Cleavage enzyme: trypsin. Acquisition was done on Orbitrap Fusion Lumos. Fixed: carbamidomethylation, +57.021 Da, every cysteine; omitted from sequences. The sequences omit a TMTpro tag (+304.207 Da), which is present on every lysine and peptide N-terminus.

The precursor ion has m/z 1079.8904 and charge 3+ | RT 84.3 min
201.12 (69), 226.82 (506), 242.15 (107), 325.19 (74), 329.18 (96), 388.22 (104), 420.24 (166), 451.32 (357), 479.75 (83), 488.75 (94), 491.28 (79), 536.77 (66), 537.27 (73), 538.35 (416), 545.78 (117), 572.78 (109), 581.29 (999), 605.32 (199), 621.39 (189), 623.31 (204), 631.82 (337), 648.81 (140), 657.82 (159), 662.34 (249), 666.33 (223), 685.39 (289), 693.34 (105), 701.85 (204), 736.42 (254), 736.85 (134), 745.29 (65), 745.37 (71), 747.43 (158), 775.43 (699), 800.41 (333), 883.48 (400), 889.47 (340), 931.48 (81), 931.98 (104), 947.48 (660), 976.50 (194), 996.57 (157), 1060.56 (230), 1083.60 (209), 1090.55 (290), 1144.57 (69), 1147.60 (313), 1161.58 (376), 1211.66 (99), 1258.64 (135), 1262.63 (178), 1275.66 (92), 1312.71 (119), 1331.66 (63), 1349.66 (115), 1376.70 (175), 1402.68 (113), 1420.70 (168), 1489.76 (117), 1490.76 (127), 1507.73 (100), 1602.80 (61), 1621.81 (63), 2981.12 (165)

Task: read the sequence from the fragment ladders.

A neutral mass of 3236.649 Da follows from the precursor at m/z 1079.8904 with charge 3+.

With water plus a proton (19.018) as the starting point, the y ladder from the C-terminus reads:
y1 451.32: +432.30 = K(+304.21)
y2 538.35: +87.03 = S
y3 685.39: +147.04 = M(+15.99)
y4 800.41: +115.02 = D
y5 947.48: +147.07 = F
y6 1060.56: +113.08 = L/I
y7 1147.60: +87.04 = S
y8 1275.66: +128.06 = Q
y9 1376.70: +101.04 = T
Intact peptide (MH+) less the final y ion: 1860.96 = an unassigned stretch

b series read N-terminus first; origin at a proton (1.007):
b1 420.24: +419.23 = D with the terminal +304.21
b2 491.28: +71.04 = A
b3 605.32: +114.04 = N
b4 662.34: +57.02 = G
b5 775.43: +113.09 = L/I
b6 889.47: +114.04 = N
b7 976.50: +87.03 = S
b8 1090.55: +114.05 = N
b9 1161.58: +71.03 = A
b10 1262.63: +101.05 = T
b11 1349.66: +87.03 = S
b12 1420.70: +71.04 = A
b13 1507.73: +87.03 = S

Between the cleavages of b 1507.73 and y 1376.70, by the precursor mass: 354.23 = an unassigned stretch

Reading, N- to C-terminus: DANGLNSNATSAS(354.23 Da)TQSLFDM(+15.99)SK (unresolved stretches are given as masses). Leu and Ile weigh the same, so both are written L.

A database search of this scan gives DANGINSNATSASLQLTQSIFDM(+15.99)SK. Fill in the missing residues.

The gap of 354.23 is LQL, calculated 354.227.
Total: 3236.648 Da calculated, 3236.649 Da from the precursor.

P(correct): 99%
Matched peaks:
201.12 internal SL
242.15 internal LQ
329.18 internal SLQ
420.24 b(1)
451.32 y(1)
491.28 b(2)
538.35 y(2)
605.32 b(3)
621.39 y(3)-CH4SO
662.34 b(4)
685.39 y(3)
747.43 a(5)
775.43 b(5)
800.41 y(4)
883.48 y(5)-CH4SO
889.47 b(6)
947.48 y(5)
976.50 b(7)
996.57 y(6)-CH4SO
1060.56 y(6)
1083.60 y(7)-CH4SO
1090.55 b(8)
1147.60 y(7)
1161.58 b(9)
1211.66 y(8)-CH4SO
1258.64 y(8)-NH3
1262.63 b(10)
1275.66 y(8)
1312.71 y(9)-CH4SO
1331.66 b(11)-H2O
1349.66 b(11)
1376.70 y(9)
1402.68 b(12)-H2O
1420.70 b(12)
1507.73 b(13)
1602.80 b(14)-H2O